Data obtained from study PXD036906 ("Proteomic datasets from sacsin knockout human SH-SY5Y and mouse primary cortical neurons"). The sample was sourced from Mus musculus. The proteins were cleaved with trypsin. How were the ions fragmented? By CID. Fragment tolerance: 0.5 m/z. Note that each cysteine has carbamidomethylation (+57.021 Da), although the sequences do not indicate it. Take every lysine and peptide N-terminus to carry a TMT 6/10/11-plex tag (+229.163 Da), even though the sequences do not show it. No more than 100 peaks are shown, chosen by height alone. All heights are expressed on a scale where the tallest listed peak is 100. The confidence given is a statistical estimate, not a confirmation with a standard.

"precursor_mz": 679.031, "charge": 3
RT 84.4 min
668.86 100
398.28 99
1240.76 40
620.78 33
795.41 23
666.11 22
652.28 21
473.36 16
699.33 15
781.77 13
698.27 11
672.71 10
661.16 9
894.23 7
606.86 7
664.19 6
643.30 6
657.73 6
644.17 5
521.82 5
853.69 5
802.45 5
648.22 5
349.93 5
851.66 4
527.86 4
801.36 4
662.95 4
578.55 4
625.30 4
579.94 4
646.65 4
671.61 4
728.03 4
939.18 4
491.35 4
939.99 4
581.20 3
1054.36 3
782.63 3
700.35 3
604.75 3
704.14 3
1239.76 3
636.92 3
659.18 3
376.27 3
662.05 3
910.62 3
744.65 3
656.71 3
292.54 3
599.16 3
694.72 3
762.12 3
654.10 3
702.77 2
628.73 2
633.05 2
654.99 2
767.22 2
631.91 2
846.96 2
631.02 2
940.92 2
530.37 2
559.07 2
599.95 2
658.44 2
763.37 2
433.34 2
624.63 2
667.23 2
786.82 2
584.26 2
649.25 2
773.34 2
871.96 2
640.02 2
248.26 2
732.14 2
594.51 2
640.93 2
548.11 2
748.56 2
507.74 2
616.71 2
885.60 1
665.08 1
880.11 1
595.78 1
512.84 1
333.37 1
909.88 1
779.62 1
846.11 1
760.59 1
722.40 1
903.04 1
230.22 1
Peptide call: NHVPDDFWPPQPK
How sure: 95%
Calculated mass: 2034.0729 Da; Intensity explained: 55%; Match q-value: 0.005; Protein's organism: Mus musculus; Precursor neutral mass: 2034.071 Da; Stretches of unproven order: N1-F7, P10-Q11
Fragment assignments: y1 (376.27) | y5++ (398.28) | y2 (473.36) | y6++ (491.35) | b7++ (527.86) | b8++ (620.78) | b9-NH3++ (661.16) | b9++ (668.86) | y4 (698.27) | b11++ (781.77) | y5 (795.41) | b7 (1054.36) | b8 (1240.76)